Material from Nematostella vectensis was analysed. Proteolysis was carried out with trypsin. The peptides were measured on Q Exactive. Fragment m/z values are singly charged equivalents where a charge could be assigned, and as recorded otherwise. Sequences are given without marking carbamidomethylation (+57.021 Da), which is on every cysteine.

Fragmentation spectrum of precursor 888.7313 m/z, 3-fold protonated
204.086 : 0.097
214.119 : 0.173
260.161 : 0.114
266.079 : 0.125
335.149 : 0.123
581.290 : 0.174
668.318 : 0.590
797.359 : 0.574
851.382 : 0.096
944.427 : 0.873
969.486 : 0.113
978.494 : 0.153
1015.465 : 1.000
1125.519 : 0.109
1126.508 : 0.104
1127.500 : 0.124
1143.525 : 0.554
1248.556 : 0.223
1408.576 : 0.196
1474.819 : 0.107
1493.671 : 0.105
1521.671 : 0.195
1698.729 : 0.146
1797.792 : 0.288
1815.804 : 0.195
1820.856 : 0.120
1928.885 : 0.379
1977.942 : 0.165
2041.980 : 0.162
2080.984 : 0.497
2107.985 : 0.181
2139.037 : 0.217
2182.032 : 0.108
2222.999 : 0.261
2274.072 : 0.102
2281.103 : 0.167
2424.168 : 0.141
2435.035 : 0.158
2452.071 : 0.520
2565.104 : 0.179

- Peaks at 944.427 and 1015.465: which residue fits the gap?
  The residue matching the gap of 71.038 is alanine (A), residue mass 71.037.

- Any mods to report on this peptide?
  None to report.

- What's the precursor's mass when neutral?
  The expression (m/z − 1.00728) × 3 evaluates to 2663.172 Da.

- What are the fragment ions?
  335.149: y2 +CR, 581.290: y4 +FV, 668.318: y5 +S, 797.359: y6 +E, 944.427: y7 +F, 1015.465: y8 +A, 1143.525: y9 +Q, 1977.942: y15, 2565.104: y20, 214.119: b2 +VN, 1248.556: b10, 1408.576: b11 +C, 1521.671: b12 +I, 1125.519: y9-H2O, 1126.508: y9-NH3, 1493.671: a12

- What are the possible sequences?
  VNNDDELREYCIQAFESFVCR (99%)

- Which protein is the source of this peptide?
  Cullin-associated NEDD8-dissociated protein 1 (NEMVEDRAFT_v1g128552, A7SR99), residues 269 to 289.

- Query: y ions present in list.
  y2, y4, y5, y6, y7, y8, y9, y15 and y20.

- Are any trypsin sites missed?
  1, namely after R8.